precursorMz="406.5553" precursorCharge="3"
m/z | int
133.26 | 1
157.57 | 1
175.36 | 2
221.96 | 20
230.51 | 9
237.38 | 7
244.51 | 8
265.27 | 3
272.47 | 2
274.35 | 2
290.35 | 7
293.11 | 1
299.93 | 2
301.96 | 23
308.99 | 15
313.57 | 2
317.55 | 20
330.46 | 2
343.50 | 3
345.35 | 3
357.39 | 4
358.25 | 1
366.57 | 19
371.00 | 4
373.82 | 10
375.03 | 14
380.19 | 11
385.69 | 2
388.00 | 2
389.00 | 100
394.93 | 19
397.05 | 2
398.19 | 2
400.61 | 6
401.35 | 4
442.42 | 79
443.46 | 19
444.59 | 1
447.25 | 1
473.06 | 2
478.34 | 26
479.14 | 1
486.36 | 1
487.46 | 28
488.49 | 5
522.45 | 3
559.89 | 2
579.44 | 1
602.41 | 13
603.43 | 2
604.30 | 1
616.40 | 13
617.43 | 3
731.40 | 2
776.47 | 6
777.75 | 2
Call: K(tmt)EEC(cam)PAVR (confidence 90%)
Mods: a TMT 6/10/11-plex tag on K1 and carbamidomethylation on C4; Intensity explained: 67%; Organism: Mus musculus; Observed mass: 1216.644 Da; Residues whose order the peaks leave open: K1-E2, A6-V7
Interpreted peaks: y3 (345.35); y4 (442.42); y4(2+) (221.96); y5 (602.41); y5(2+) (301.96); y6 (731.40); y6(2+) (366.57); b2 (487.46); b2(2+) (244.51); b3 (616.40); b3(2+) (308.99); b4 (776.47); b4(2+) (389.00); b7(2+) (522.45); y6-18(2+) (357.39); y4 isotope (443.46); b2 isotope (488.49); y5 isotope (603.43); b3 isotope (617.43)

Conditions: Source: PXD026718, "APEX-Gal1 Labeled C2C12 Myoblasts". Material from Mus musculus was analysed. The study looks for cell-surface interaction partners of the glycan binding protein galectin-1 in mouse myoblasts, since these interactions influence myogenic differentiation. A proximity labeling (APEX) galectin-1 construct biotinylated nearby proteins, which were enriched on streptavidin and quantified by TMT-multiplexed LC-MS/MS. The sample: strain: C2C12; material: myoblast cells; treatment: APEX-galectin-1 proximity labeling; extract: streptavidin enrichment of biotinylated proteins. Digested with trypsin. Data were collected with CID fragmentation on Orbitrap Fusion. Fragment m/z values are accurate only to about 0.5.